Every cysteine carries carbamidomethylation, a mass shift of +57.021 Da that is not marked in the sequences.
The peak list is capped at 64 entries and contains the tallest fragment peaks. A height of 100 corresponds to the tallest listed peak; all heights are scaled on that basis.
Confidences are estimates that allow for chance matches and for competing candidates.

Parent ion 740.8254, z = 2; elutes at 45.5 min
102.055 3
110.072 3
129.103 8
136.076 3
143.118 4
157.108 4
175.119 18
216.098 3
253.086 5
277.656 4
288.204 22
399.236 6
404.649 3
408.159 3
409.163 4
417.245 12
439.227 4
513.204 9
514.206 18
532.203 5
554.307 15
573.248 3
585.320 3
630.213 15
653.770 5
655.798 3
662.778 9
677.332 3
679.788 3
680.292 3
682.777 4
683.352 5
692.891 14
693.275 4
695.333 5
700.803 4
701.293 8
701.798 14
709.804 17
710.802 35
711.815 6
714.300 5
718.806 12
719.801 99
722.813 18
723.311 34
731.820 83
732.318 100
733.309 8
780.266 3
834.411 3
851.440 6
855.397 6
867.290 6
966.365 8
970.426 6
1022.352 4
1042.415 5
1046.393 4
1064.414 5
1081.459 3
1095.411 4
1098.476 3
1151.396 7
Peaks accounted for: 175.119 is y1+; 288.204 is y2+; 417.245 is y3+; 695.333 is y5+; 851.440 is y6+; 216.098 is b2+; 630.213 is b5+; 1064.414 is b8+; 653.770 is b10++; 157.108 is y1-H2O+; 399.236 is y3-H2O+; 677.332 is y5-H2O+; 834.411 is y6-NH3+; 1046.393 is b8-H2O+; 731.820 is prec-H2O++; 732.318 is prec-NH3++; 408.159 is internal ND(na)R; 102.055 is Imm-E; 136.076 is Imm-Y
Proposed sequence: TNYNDRYDEIR with a sodium ion in place of a proton (+21.982 Da); the site is not settled
How sure: 90%
Source protein: Large ribosomal subunit protein eL8 (RPL7A, P62424); Position in protein: 224-234

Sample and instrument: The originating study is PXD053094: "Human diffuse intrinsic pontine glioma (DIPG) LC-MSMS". In terms of species, the sample is from Homo sapiens. Conditions of this sample: material: anti-Flag immunoprecipitate from whole-cell lysate; extract: Flag affinity pull-down, SDS-PAGE gel bands. The proteins were cleaved with trypsin. The spectra come from Q Exactive HF, and fragmentation was by HCD.